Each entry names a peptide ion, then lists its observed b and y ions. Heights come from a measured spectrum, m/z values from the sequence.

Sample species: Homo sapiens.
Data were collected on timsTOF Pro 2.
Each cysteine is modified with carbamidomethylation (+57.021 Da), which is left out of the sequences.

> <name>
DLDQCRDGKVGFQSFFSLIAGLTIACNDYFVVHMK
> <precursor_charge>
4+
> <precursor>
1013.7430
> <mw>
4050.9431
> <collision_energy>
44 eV
415.212 = 256 y3 | 462.244 = 256 y7 2+ | 514.281 = 372 y4 | 544.743 = 1000 b9 2+ | 594.277 = 192 b10 2+ |
613.349 = 179 y5 | 656.794 = 680 y10 2+ | 692.313 = 500 y11 2+ | 760.352 = 282 b13 2+ | 760.417 = 295 y6 |
799.379 = 667 y13 2+ | 803.868 = 141 b14 2+ | 855.921 = 141 y14 2+ | 884.431 = 141 y15 2+ | 903.362 = 141 b7 |
923.481 = 141 y7 | 950.936 = 564 b16 2+ | 960.384 = 308 b8 | 976.492 = 256 y17 2+ | 1038.508 = 141 y8 |
1050.994 = 641 b18 2+ | 1076.550 = 500 y19 2+ | 1088.479 = 295 b9 | 1107.536 = 295 b19 2+ | 1143.055 = 128 b20 2+ |
1150.084 = 141 y20 2+ | 1152.551 = 128 y9 | 1171.565 = 397 b21 2+ | 1228.107 = 603 b22 2+ | 1267.135 = 154 y22 2+ |
1278.631 = 539 b23 2+ | 1312.581 = 308 y10 | 1370.692 = 269 b25 2+ | 1383.618 = 692 y11 | 1450.707 = 474 b26 2+ |
1496.703 = 128 y12 | 1565.242 = 141 b28 2+ | 1597.750 = 333 y13

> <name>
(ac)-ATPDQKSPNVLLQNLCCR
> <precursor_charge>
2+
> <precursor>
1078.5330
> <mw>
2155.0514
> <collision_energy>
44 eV
495.180 = 217 y3 | 608.264 = 522 y4 | 722.307 = 239 y5 | 1076.534 = 587 y8 | 1080.532 = 1000 b10 |
1386.698 = 565 y11 | 1473.730 = 630 y12 | 1601.825 = 217 y13

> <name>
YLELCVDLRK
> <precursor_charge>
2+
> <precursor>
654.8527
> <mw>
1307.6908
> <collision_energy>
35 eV
277.155 = 476 b2 | 406.197 = 439 b3 | 416.298 = 780 y3 | 531.325 = 1000 y4 | 630.393 = 439 y5 |
790.424 = 183 y6 | 903.508 = 305 y7 | 1032.551 = 134 y8 | 1145.635 = 720 y9

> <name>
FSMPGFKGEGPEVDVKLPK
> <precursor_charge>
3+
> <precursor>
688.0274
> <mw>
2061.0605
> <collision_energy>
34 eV
235.108 = 526 b2 | 244.166 = 500 y2 | 357.250 = 869 y3 | 485.345 = 1000 y4 | 512.805 = 842 y9 2+ |
541.316 = 724 y10 2+ | 584.413 = 145 y5 | 634.348 = 145 y12 2+ | 699.440 = 132 y6 | 798.508 = 329 y7 |
800.441 = 790 y15 2+ | 848.967 = 487 y16 2+ | 853.416 = 329 b16 2+ | 958.003 = 132 y18 2+ | 981.450 = 605 b9 |
1024.604 = 263 y9 | 1081.625 = 276 y10 | 1478.662 = 290 b14

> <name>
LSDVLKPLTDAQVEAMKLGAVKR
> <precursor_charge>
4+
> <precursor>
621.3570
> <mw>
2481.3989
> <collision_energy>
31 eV
316.150 = 606 b3 | 415.219 = 164 b4 | 451.784 = 656 y8 2+ | 473.319 = 344 y4 | 487.302 = 705 y9 2+ |
528.303 = 229 b5 | 530.341 = 656 y5 | 551.824 = 164 y10 2+ | 601.358 = 1000 y11 2+ | 643.425 = 1000 y6 |
700.906 = 361 y13 2+ | 755.412 = 754 b14 2+ | 758.419 = 164 y14 2+ | 771.520 = 459 y7 | 902.560 = 180 y8 |
914.011 = 246 y17 2+ | 973.598 = 443 y9 | 1082.609 = 344 b10 | 1102.640 = 623 y10 | 1281.705 = 164 b12 |
1329.767 = 672 y12